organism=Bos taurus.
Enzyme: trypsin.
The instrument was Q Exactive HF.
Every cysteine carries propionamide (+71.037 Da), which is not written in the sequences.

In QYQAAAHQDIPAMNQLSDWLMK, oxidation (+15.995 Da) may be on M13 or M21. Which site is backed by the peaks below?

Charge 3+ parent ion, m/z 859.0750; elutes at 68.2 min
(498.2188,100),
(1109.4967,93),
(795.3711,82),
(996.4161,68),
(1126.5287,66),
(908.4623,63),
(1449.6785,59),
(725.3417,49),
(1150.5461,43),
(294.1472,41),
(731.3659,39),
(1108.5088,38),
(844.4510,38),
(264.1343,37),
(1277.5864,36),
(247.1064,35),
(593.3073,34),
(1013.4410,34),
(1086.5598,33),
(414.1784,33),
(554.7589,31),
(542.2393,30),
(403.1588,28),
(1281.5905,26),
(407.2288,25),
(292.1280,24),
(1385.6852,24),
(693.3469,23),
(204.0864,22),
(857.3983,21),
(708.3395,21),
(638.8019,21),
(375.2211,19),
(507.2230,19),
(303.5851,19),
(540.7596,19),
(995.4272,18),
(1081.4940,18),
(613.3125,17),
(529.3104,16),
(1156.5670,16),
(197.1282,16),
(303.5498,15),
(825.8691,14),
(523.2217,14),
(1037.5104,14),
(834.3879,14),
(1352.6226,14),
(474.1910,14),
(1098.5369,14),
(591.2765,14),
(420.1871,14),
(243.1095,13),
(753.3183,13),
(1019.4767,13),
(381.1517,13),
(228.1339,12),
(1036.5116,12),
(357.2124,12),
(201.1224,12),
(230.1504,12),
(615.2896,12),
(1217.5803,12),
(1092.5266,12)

The modification is located at M21, i.e. QYQAAAHQDIPAMNQLSDWLM(ox)K. What is seen for y6 at 795.3711, y7 at 908.4623 and y9 at 1150.5461 fits M21 and does not fit M13.

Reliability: high
What each peak is: {"294.15": "y2", "407.23": "y3", "593.31": "y4", "708.34": "y5", "795.37": "y6", "908.46": "y7", "1036.51": "y8", "1150.55": "y9", "1281.59": "y10", "1352.62": "y11", "1449.68": "y12", "725.34": "y12^2+", "292.13": "b2", "420.19": "b3", "1013.44": "b9", "507.22": "b9^2+", "1126.53": "b10", "834.39": "b15^2+", "230.15": "y2-CH4SO", "529.31": "y4-CH4SO", "731.37": "y6-CH4SO", "844.45": "y7-CH4SO", "1019.48": "y8-NH3", "1086.56": "y9-CH4SO", "1385.69": "y12-CH4SO", "693.35": "y12-CH4SO^2+", "403.16": "b3-NH3", "474.19": "b4-NH3", "615.29": "b6-H2O", "753.32": "b7-NH3", "995.43": "b9-H2O", "996.42": "b9-NH3", "498.22": "b9-H2O^2+", "1108.51": "b10-H2O", "1109.50": "b10-NH3", "554.76": "b10-H2O^2+", "1277.59": "b12-NH3", "638.80": "b12-H2O^2+", "825.87": "b15-NH3^2+", "264.13": "a2", "201.12": "int. LS", "243.11": "int. NQ", "381.15": "int. HQD", "414.18": "int. PAMN", "542.24": "int. PAMNQ", "1037.51": "y8 iso1"}